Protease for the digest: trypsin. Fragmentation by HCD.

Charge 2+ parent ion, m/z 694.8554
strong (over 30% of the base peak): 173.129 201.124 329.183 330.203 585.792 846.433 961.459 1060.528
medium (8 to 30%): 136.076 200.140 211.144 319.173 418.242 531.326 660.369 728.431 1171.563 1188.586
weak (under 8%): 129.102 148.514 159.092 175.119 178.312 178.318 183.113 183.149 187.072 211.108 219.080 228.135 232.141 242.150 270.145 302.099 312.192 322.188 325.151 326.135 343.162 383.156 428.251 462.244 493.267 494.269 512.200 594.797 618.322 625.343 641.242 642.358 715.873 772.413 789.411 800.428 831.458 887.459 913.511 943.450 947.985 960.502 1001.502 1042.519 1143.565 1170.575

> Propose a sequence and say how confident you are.
SIQVDGEELVSGR [very high]

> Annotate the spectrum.
175.119: y1, 232.141: y2, 319.173: y3, 418.242: y4, 531.326: y5, 660.369: y6, 789.411: y7, 846.433: y8, 961.459: y9, 1060.528: y10, 1188.586: y11, 594.797: y11++, 201.124: b2, 329.183: b3, 428.251: b4, 642.358: y6-H2O, 943.450: y9-H2O, 1042.519: y10-H2O, 1170.575: y11-H2O, 1171.563: y11-NH3, 585.792: y11-H2O++, 183.113: b2-H2O, 173.129: a2, 187.072: internal-GE, 200.140: internal-QV-CO, 228.135: internal-QV, 242.150: internal-IQ, 302.099: internal-DGE, 343.162: internal-QVD

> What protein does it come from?
Basement membrane-specific heparan sulfate proteoglycan core protein (HSPG2, P98160), residues 4306 to 4318.

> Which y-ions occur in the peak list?
y1, y2, y3, y4, y5, y6, y7, y8, y9, y10 and y11.